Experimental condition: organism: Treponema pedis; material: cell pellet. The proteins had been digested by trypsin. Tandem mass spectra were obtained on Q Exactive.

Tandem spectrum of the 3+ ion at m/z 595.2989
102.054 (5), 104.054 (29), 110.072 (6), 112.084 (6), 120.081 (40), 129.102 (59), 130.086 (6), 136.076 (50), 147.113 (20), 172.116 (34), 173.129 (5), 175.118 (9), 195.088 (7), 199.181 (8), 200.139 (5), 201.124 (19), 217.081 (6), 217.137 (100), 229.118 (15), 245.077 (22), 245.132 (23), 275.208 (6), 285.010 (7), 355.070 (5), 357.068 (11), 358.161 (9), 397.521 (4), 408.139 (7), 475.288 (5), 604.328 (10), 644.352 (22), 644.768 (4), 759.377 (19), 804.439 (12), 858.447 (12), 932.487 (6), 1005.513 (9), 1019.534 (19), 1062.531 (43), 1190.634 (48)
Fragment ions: 147.113 = y1, 275.208 = y2, 475.288 = y4, 604.328 = y5, 804.439 = y7, 1019.534 = y9, 245.132 = b2, 129.102 = y1-H2O, 130.086 = y1-NH3, 217.137 = a2, 358.161 = internal-IDE, 408.139 = internal-DEY, 102.054 = Imm-E, 104.054 = Imm-M, 136.076 = Imm-Y
Candidate sequences:
* MLIDEYSQSIEEAKK, 99%
Modifications: none
Precursor error: +2.2 ppm
Matched intensity: 49%
Backbone bonds with an ion: 7 of 14
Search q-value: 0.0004
Protein match: Galactoside ABC transporter permease (TPE_2605, S5ZQZ4)
Position in protein: 64-78
Stretches of unproven order: M1-L2, I3-Y6, S7-Q8, S9-I10, E12-A13
Looks chimeric with: KGFVDC(cam)IVPR, charge 2, m/z 595.82; its peaks: 175.118 = y1, 644.352 = y5, 759.377 = y6, 858.447 = y7, 1005.513 = y8, 1062.531 = y9